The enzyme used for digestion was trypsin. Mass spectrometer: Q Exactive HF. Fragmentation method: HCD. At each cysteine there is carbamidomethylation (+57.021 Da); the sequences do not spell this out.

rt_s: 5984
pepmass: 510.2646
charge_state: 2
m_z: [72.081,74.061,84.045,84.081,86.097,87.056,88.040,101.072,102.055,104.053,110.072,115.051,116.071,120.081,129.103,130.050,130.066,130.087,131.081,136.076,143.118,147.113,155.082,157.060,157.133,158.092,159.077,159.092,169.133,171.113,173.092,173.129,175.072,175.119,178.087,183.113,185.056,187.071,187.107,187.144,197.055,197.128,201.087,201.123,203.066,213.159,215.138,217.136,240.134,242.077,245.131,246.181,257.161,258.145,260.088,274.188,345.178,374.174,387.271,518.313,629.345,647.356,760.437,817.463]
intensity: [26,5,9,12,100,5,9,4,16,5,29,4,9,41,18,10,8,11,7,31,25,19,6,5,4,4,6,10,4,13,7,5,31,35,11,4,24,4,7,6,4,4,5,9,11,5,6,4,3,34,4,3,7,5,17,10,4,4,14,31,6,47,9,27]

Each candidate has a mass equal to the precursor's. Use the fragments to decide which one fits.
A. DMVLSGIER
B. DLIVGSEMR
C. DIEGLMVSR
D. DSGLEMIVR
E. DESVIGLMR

Answer: D
Matched b and y ions stand at 1 for A, 1 for B, 1 for C, 9 for D and 1 for E.

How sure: confident, 99%
Peak annotations:
ion	m/z
y1	175.119
y2	274.188
y3	387.271
y4	518.313
y5	647.356
y6	760.437
y7	817.463
b2	203.066
b3	260.088
y1-NH3	158.092
y2-NH3	257.161
y5-H2O	629.345
b2-H2O	185.056
b3-H2O	242.077
a1	88.040
a2	175.072
int. GL-CO	143.118
int. GL	171.113
int. IV	213.159
int. MI-CO	217.136
int. SGL-H2O	240.134
int. MI	245.131
int. SGL	258.145
int. LEM	374.174
V immonium	72.081
E-H2O immonium	84.045
L/I immonium	86.097
E immonium	102.055
M immonium	104.053